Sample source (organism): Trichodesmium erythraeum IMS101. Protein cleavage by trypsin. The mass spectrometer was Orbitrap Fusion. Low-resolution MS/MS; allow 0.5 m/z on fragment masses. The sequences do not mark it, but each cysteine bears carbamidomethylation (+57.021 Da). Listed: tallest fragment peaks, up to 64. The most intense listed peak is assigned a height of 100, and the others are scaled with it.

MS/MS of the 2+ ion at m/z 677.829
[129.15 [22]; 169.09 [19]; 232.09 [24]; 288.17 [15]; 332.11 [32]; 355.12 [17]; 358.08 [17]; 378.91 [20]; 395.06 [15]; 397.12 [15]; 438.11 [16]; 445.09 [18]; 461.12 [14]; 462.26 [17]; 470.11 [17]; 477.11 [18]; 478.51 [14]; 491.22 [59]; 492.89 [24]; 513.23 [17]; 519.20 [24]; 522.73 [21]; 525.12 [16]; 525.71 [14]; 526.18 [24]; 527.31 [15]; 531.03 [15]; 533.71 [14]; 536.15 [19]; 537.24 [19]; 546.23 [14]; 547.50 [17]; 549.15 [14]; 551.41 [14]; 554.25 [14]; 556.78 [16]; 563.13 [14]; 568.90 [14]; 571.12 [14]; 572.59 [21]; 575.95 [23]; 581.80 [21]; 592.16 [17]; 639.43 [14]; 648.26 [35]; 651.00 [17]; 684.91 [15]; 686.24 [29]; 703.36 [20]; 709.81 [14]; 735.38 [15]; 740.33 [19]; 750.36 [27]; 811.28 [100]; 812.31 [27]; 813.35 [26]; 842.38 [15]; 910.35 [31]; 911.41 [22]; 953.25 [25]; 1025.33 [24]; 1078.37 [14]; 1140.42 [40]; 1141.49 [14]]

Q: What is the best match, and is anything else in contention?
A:
1. LTDDVYESGLSR - 99%

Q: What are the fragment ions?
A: 519.20 [y5], 648.26 [y6], 811.28 [y7], 910.35 [y8], 1025.33 [y9], 513.23 [y9 2+], 1140.42 [y10], 445.09 [b4], 358.08 [y3-NH3], 526.18 [b5-H2O], 812.31 [y7 M+1], 911.41 [y8 M+1], 1141.49 [y10 M+1]